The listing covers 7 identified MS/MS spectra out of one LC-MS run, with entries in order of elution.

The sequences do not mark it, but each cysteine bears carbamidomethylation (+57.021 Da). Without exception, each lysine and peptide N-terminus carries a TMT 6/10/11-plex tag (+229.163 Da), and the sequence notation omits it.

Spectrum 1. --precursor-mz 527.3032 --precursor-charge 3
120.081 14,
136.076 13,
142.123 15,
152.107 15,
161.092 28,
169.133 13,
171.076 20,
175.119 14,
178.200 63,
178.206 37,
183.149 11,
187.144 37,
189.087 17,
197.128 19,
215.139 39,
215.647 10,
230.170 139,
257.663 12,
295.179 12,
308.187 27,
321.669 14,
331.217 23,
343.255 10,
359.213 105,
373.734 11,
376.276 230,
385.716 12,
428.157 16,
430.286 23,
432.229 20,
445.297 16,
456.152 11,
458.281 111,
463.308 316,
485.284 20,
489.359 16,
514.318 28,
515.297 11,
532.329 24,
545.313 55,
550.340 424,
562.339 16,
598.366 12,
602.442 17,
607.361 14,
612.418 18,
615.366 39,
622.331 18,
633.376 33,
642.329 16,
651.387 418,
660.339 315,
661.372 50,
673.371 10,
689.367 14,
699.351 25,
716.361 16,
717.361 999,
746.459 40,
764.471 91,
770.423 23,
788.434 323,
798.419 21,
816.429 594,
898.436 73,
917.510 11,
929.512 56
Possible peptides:
  EVSDGVLTSSK (confident, 99%)
Chemical formula: C62[13C]8H120N14[15N]2O24
Cleavages seen: 10 of 10
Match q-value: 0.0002
Species: Mus musculus
Residues whose order the peaks leave open: none
Assignments:
717.361 b5
816.429 b6
550.340 y3
651.387 y4
788.434 a6
463.308 y2
660.339 b4
376.276 y1
230.170 intact tag
458.281 b2
359.213 b1
764.471 y5
929.512 b7
545.313 b3
746.459 y5-H2O
215.139 int(LT)
187.144 int(LT-CO)
633.376 y4-H2O
161.092 int(TS-CO)
699.351 b5-H2O
532.329 y3-H2O
331.217 a1
430.286 a2
798.419 b6-H2O
171.076 int(TS-H2O)
197.128 int(LT-H2O)
189.087 int(TS)
642.329 b4-H2O
445.297 y2-H2O
689.367 a5
373.734 y5-H2O²⁺

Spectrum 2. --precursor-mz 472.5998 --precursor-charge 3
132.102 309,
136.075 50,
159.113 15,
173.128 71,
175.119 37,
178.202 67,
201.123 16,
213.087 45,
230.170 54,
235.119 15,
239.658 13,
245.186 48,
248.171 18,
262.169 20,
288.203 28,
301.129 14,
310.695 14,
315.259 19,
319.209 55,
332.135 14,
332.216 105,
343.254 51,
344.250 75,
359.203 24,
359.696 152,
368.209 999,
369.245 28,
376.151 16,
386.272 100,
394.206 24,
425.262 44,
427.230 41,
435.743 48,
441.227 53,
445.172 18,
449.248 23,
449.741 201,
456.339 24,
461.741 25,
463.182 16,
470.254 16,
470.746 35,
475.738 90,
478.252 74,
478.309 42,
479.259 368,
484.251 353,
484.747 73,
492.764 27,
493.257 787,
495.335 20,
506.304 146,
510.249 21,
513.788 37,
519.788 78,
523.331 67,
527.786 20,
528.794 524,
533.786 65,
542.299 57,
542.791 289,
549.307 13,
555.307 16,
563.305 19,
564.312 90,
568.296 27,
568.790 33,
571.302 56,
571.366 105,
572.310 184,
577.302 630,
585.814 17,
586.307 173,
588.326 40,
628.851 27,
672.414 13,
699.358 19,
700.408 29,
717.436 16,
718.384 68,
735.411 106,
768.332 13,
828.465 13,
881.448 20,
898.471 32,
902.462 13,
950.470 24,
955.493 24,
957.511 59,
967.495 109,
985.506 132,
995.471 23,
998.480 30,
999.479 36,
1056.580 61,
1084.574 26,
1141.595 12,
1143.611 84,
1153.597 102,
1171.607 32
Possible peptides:
  ILDEQYHIR (fairly confident, 90%)
Chemical formula: C61[13C]4H103N16[15N]O18
Cleavages seen: 8 of 8
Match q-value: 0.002
Species: Mus musculus
Residues whose order the peaks leave open: none
Assignments:
571.366 b3
571.302 y4-NH3
230.170 intact tag
343.254 b1
136.075 imm. Y
425.262 y3
588.326 y4
175.119 y1
700.408 b4
288.203 y2
456.339 b2
699.358 y5-NH3
315.259 a1
672.414 a4
828.465 b5

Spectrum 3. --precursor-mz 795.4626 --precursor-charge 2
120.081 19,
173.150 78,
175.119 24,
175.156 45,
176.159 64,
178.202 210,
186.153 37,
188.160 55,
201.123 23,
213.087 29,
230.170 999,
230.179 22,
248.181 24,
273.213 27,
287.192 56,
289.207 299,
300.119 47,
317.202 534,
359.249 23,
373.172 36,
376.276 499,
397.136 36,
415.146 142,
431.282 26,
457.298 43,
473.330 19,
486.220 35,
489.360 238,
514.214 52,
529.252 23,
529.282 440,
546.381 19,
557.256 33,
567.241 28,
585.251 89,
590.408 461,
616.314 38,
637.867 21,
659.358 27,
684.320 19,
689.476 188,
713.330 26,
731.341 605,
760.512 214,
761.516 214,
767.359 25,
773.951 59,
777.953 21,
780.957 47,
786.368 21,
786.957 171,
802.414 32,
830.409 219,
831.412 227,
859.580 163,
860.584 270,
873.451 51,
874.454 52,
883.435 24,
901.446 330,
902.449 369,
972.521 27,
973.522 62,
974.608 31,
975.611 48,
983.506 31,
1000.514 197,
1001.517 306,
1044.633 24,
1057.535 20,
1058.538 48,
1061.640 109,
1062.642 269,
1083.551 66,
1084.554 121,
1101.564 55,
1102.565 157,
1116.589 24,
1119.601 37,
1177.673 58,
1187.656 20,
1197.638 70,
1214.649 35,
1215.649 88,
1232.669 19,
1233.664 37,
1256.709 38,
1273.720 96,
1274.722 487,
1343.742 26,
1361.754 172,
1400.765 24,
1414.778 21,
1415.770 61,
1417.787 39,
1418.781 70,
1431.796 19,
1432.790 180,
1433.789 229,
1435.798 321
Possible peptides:
  SPDSDVAVTLK (confident, 99%)
Chemical formula: C64[13C]8H122N14[15N]2O23
Cleavages seen: 9 of 10
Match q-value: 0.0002
Species: Mus musculus
Residues whose order the peaks leave open: P2-D3
Assignments:
230.170 intact tag
731.341 b5
317.202 b1
376.276 y1
590.408 y3
529.282 b3
902.449 b7 isotope
901.446 b7
289.207 a1
489.360 y2
831.412 b6 isotope
830.409 b6
760.512 y5
1000.514 b8
689.476 y4
859.580 y6
415.146 int(PDSD)
1061.640 y8
1273.720 y10
585.251 int(PDSDVA)
1083.551 b9-H2O
1101.564 b9
514.214 int(PDSDV)
874.454 a7 isotope
873.451 a7
300.119 int(PDS)
616.314 b4
373.172 int(SDVA)
1214.649 b10
802.414 a6
974.608 y7
213.087 int(PD)
972.521 a8
713.330 b5-H2O
883.435 b7-H2O
201.123 int(VT)
359.249 y1-NH3

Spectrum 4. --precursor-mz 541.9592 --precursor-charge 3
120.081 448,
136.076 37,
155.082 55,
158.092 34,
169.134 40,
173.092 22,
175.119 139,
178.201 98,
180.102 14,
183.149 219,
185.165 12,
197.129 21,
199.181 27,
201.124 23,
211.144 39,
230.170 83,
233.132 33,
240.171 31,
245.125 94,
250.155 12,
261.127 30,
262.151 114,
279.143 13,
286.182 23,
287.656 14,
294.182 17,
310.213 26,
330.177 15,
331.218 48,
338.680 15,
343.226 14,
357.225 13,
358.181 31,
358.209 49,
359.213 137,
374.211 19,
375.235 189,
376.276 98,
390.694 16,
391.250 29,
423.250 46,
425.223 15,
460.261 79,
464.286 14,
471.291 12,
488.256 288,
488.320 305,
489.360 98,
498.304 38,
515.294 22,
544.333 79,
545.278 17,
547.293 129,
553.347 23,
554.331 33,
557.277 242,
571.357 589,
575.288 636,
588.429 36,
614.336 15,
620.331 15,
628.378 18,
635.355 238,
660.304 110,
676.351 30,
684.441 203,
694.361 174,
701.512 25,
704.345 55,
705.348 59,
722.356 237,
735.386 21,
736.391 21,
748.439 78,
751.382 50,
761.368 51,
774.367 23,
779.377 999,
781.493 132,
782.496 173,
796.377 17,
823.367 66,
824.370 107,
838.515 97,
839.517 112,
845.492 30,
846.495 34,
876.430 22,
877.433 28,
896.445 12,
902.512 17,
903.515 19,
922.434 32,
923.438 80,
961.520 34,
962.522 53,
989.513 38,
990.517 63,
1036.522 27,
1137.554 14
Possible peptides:
  EESFGPIM[Oxidation]IISR (confident, 99%)
Chemical formula: C69[13C]4H119N16[15N]O22S
Cleavages seen: 11 of 11
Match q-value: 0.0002
Species: Mus musculus
Residues whose order the peaks leave open: none
Assignments:
779.377 b5
575.288 b3
571.357 y5-CH4SO
120.081 imm. F
488.320 y4
488.256 b2
557.277 b3-H2O
635.355 y5
722.356 b4
183.149 int(PI-CO)
684.441 y6-CH4SO
375.235 y3
694.361 a4
175.119 y1
359.213 b1
781.493 y7-CH4SO
547.293 a3
262.151 y2
838.515 y8-CH4SO
245.125 y2-NH3
230.170 intact tag
460.261 a2
748.439 y6
704.345 b4-H2O
155.082 int(GP)
761.368 b5-H2O
751.382 a5
358.209 y3-NH3
331.218 a1
423.250 y7²⁺
211.144 int(PI)
989.513 b7
158.092 y1-NH3
961.520 a7
233.132 int(IM[Oxidation]-CO)
358.181 int(PIM[Oxidation])
845.492 y7
261.127 int(IM[Oxidation])
391.250 y7-CH4SO²⁺
201.124 int(IS)
876.430 b6
903.515 y8 isotope
374.211 int(IM[Oxidation]I)
902.512 y8
357.225 y3-H2O
471.291 y4-NH3
Looks chimeric with: EEGDYVLVLK, charge 3, m/z 541.65; its peaks: y1 376.276, y2 489.360, b3 545.278, y3 588.429, b4 660.304, y4 701.512, b5 823.367, b6 922.434

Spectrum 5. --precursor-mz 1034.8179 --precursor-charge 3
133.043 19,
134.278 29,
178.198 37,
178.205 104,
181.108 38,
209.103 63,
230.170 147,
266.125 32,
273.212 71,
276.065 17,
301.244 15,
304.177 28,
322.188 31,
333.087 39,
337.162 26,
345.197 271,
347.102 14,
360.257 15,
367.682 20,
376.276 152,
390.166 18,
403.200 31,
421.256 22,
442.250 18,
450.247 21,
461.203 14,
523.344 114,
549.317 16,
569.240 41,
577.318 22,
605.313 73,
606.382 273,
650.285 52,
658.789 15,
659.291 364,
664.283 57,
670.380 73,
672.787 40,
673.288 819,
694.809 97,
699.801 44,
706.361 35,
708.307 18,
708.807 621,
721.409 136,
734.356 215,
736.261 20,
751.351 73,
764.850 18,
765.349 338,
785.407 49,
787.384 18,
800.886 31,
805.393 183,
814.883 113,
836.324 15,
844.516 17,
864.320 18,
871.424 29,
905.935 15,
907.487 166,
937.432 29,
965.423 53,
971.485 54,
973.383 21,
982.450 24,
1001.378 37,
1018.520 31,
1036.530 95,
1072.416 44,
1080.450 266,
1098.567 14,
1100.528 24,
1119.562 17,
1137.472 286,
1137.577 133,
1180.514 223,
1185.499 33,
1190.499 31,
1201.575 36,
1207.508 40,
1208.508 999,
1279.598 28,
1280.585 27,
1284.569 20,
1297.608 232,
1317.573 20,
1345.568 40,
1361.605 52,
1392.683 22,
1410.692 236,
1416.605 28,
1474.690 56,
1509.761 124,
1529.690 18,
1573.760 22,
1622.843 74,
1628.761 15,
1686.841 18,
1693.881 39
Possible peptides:
  DPYEACDGAHALVICTEWDM[Oxidation]FK (confident, 99%)
Chemical formula: C131[13C]8H206N30[15N]2O42S3
Cleavages seen: 21 of 21
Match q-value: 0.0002
Species: Mus musculus
Residues whose order the peaks leave open: none
Assignments:
1208.508 b9
673.288 b10²⁺
708.807 b11²⁺
765.349 b12²⁺
1137.472 b8
606.382 y3-CH4SO
345.197 b1
1080.450 b7
1410.692 y9-CH4SO
1297.608 y8-CH4SO
1180.514 a9
734.356 b4
805.393 b5
907.487 y5-CH4SO
376.276 y1
230.170 intact tag
721.409 y4-CH4SO
1137.577 y7-CH4SO
1509.761 y10-CH4SO
523.344 y2
814.883 b13²⁺
1036.530 y6-CH4SO
1622.843 y11-CH4SO
670.380 y3
605.313 b3
209.103 int(AH)
664.283 b10-H2O²⁺
1474.690 y9
971.485 y5
965.423 b6
1361.605 y8
785.407 y4
699.801 b11-H2O²⁺
1345.568 b10
672.787 y8-NH3²⁺
333.087 int(CDG)
1693.881 y12-CH4SO
181.108 int(AH-CO)
1201.575 y7
706.361 a4
266.125 int(GAH)
322.188 int(HAL)
1190.499 b9-H2O
871.424 b14²⁺
937.432 a6
1416.605 b11
337.162 int(GAHA)
1100.528 y6
421.256 int(HALV)
577.318 a3
1573.760 y10
1317.573 a10
736.261 int(PYEACD)
133.043 imm. C(cam)
442.250 b2
787.384 y10²⁺
390.166 int(PYE)
1529.690 b12
1686.841 y11
276.065 int(CD)
1628.761 b13
347.102 int(ACD)
461.203 int(PYEA)

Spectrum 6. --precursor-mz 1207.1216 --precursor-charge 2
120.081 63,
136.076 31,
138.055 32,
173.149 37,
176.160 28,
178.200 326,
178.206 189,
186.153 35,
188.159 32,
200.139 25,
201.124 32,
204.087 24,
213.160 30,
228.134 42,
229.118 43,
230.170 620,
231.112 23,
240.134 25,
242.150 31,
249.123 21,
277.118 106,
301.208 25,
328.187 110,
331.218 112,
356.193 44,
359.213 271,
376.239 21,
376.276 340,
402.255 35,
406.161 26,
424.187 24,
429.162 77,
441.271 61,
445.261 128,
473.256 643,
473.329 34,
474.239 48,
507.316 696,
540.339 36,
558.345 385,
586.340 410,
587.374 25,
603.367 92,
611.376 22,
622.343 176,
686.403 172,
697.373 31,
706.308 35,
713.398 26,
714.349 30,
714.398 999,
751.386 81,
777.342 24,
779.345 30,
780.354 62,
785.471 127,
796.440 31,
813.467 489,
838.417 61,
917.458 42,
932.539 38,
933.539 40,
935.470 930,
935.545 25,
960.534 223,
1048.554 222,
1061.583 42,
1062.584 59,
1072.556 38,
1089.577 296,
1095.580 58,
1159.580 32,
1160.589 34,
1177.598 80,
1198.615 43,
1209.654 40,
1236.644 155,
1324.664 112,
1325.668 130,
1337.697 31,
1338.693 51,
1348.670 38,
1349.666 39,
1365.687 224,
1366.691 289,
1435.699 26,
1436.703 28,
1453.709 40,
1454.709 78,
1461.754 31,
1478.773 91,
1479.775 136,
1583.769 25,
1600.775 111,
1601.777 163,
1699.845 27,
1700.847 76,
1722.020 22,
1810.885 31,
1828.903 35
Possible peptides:
  ENIQVFEFELPSEDMK (confident, 99%)
Chemical formula: C103[13C]8H171N21[15N]2O34S
Cleavages seen: 15 of 15
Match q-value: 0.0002
Species: Mus musculus
Residues whose order the peaks leave open: none
Assignments:
714.398 b4
935.470 y6
507.316 y2
473.256 b2
230.170 intact tag
813.467 b5
586.340 b3
558.345 a3
376.276 y1
1089.577 b7
1366.691 b9 isotope
359.213 b1
1365.687 b9
960.534 b6
1048.554 y7
622.343 y3
686.403 a4
1601.777 y11 isotope
1236.644 b8
1479.775 b10 isotope
1325.668 y9 isotope
445.261 a2
785.471 a5
331.218 a1
1324.664 y9
1600.775 y11
277.118 int(FE)
1478.773 b10
751.386 y4
1177.598 y8
429.162 int(PSED)
120.081 imm. F
838.417 y5
356.193 int(NIQ)
1198.615 parent-NH3²⁺
1061.583 a7
228.134 int(NI)
917.458 y6-H2O
933.539 a6 isotope
1453.709 y10
1349.666 b9-NH3 isotope
1072.556 b7-NH3
932.539 a6
1348.670 b9-NH3
1160.589 y8-H2O isotope
1159.580 y8-H2O
1810.885 y13-NH3
242.150 int(IQ)
1337.697 a9
697.373 b4-NH3
1461.754 b10-NH3
796.440 b5-NH3
1436.703 y10-H2O isotope
1699.845 y12
406.161 int(EFE)
1435.699 y10-H2O
200.139 int(NI-CO)
424.187 int(FEF)
249.123 int(FE-CO)

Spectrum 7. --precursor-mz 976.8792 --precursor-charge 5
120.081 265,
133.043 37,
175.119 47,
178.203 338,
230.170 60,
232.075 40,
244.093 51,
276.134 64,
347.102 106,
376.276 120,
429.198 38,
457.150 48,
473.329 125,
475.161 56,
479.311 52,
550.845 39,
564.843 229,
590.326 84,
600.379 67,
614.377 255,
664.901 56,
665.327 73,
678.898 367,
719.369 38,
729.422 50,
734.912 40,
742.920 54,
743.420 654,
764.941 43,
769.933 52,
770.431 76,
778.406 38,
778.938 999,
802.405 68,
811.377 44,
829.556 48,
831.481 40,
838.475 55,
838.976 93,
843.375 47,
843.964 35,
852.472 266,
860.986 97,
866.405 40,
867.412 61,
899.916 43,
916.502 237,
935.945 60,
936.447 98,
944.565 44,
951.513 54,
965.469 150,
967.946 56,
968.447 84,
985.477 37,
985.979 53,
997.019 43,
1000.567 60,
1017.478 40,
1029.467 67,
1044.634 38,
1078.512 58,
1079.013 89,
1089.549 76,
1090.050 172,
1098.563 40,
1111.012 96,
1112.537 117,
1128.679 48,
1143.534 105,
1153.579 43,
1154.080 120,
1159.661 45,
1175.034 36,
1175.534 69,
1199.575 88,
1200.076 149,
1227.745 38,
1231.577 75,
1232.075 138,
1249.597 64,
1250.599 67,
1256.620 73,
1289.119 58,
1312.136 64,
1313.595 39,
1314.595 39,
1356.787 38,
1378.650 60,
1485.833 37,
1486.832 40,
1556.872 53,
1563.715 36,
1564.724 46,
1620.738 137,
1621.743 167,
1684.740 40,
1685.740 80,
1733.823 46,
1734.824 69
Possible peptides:
  KLEQGNVEEAFQCADQILEGEVHLGGQEHFYM[Oxidation]ETQSVR (confident, 99%)
Chemical formula: C205[13C]8H329N55[15N]2O70S2
Cleavages seen: 22 of 37
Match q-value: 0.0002
Species: Mus musculus
Residues whose order the peaks leave open: K1-E3, G5-N6, C13-D15, E19-E21, H23-L24, G25-E28, H29-F30, T34-V37
Assignments:
778.938 b10²⁺
743.420 b9²⁺
678.898 b8²⁺
852.472 b11²⁺
120.081 imm. F
614.377 b7²⁺
916.502 b12²⁺
564.843 b6²⁺
1090.050 b15²⁺ isotope
1621.743 y14-CH4SO isotope
965.469 y8-CH4SO
1200.076 y21-CH4SO²⁺ isotope
1232.075 y21²⁺ isotope
1620.738 y14-CH4SO
1112.537 y9-CH4SO
347.102 int(CAD)
936.447 y16-CH4SO²⁺ isotope
1199.575 y21-CH4SO²⁺
590.326 y5
968.447 y16²⁺ isotope
1685.740 y14 isotope
1089.549 b15²⁺
770.431 b10-NH3²⁺
1231.577 y21²⁺
1175.534 y30³⁺
1734.824 y15-CH4SO isotope
802.405 y7-CH4SO
1250.599 y10-CH4SO isotope
1029.467 y8
276.134 int(FQ)
1249.597 y10-CH4SO
935.945 y16-CH4SO²⁺
230.170 intact tag
967.946 y16²⁺
475.161 int(QCAD)
985.979 y17-CH4SO²⁺ isotope
1556.872 b10
479.311 b4²⁺
769.933 b10-H2O²⁺
244.093 int(DQ)
829.556 b3
1128.679 b6
175.119 y1
1564.724 y13-CH4SO isotope
1733.823 y15-CH4SO
1153.579 b16²⁺
1684.740 y14
866.405 y7
1017.478 y17²⁺
734.912 b9-NH3²⁺
1486.832 b9 isotope
232.075 int(CA)
1314.595 y10 isotope
1313.595 y10
1227.745 b7
719.369 y6
1356.787 b8
429.198 int(VEEA)
1485.833 b9
985.477 y17-CH4SO²⁺
133.043 imm. C(cam)
1563.715 y13-CH4SO
1175.034 y20²⁺
843.964 b11-NH3²⁺

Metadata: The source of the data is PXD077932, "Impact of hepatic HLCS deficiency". Taxon: Mus musculus. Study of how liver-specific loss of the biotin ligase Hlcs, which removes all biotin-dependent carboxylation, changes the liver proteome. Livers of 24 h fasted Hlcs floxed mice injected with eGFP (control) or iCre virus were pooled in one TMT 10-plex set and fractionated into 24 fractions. Sample details: run type: fraction series; material: liver; genotype: Hlcs floxed; time: 24 h fasted; tmt mix: eGFP-injected control and iCre-injected Hlcs liver knockout; fraction: 13. The protease here was trypsin. Note that the data were acquired on Orbitrap Fusion Lumos with HCD fragmentation.